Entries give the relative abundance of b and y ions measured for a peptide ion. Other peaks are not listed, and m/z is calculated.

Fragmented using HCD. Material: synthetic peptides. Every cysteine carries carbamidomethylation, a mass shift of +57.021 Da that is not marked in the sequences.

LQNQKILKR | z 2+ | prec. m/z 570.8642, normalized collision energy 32
175.119|56 y1
242.150|41 b2
416.298|24 y3
450.293|19 y7^2
514.322|25 y8^2
529.382|43 y4
657.477|37 y5
785.536|25 y6
899.578|100 y7

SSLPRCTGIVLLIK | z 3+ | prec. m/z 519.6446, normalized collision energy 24
147.113|4 y1
175.071|9 b2
260.197|2 y2
288.155|1 b3
373.281|1 y3
486.365|4 y4
486.750|1 b9^2
541.309|1 b5
585.433|7 y5
592.826|1 b11^2
635.389|100 y11^2
691.931|33 y12^2
698.517|1 y6
735.447|8 y13^2
755.539|4 y7
859.409|3 b8

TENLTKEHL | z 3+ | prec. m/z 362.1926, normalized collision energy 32
132.102|19 y1
231.098|21 b2
269.161|100 y2
314.177|9 y5^2
345.140|9 b3
370.719|14 y6^2
398.203|36 y3
408.709|2 b7^2
427.740|6 y7^2
458.225|2 b4
492.261|3 y8^2
526.298|35 y4
627.346|83 y5
740.430|19 y6
854.473|3 y7

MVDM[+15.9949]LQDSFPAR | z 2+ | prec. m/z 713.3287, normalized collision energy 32
175.119|22 y1
231.116|28 b2
246.156|9 y2
343.209|84 y3
346.143|45 b3
490.277|22 y4
493.179|18 b4
540.761|4 y9^2
577.309|66 y5
598.274|3 y10^2
606.263|8 b5
692.336|81 y6
734.321|3 b6
820.395|100 y7
849.348|2 b7
933.479|65 y8
1080.514|13 y9
1195.541|46 y10
1294.610|4 y11

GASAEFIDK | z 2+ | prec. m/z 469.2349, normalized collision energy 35
129.066|49 b2
147.113|100 y1
216.098|13 b3
262.140|56 y2
375.224|24 y3
522.292|43 y4
651.335|51 y5
722.372|38 y6
809.404|61 y7

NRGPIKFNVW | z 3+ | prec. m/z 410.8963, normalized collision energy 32
205.097|67 y1
271.151|18 b2
328.173|33 b3
407.240|18 b7^2
464.262|20 b8^2
538.310|100 b5
666.405|31 b6
813.473|10 b7

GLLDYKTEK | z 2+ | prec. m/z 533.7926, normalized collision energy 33
147.113|32 y1
171.113|67 b2
276.155|5 y2
284.197|14 b3
334.684|11 y5^2
377.203|30 y3
392.198|10 y6^2
399.224|9 b4
448.740|95 y7^2
460.740|1 b8^2
505.298|29 y4
562.287|4 b5
668.361|56 y5
783.388|100 y6
896.472|83 y7
920.472|4 b8

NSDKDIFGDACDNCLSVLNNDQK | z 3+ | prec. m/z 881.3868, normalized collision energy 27
147.113|7 y1
202.082|7 b2
275.171|13 y2
317.109|2 b3
390.198|9 y3
415.722|1 y7^2
445.204|3 b4
459.238|1 y8^2
496.720|5 b9^2
504.241|16 y4
532.238|2 b10^2
560.231|10 b5
595.795|2 y10^2
618.284|54 y5
669.767|4 b12^2
673.315|30 b6
726.788|7 b13^2
731.368|80 y6
790.346|3 y13^2
806.804|33 b14^2
820.384|25 b7
830.437|34 y7
863.346|6 b15^2
877.405|5 b8
906.862|3 b16^2
911.888|3 y16^2
917.469|100 y8
956.396|1 b17^2
985.423|4 y17^2
992.432|14 b9
1030.553|34 y9
1063.469|16 b10
1190.583|12 y10
1221.039|1 y21^2
1223.500|5 b11
1304.626|6 y11
1338.527|7 b12
1419.653|5 y12
1452.570|5 b13
1579.684|2 y13
1612.600|2 b14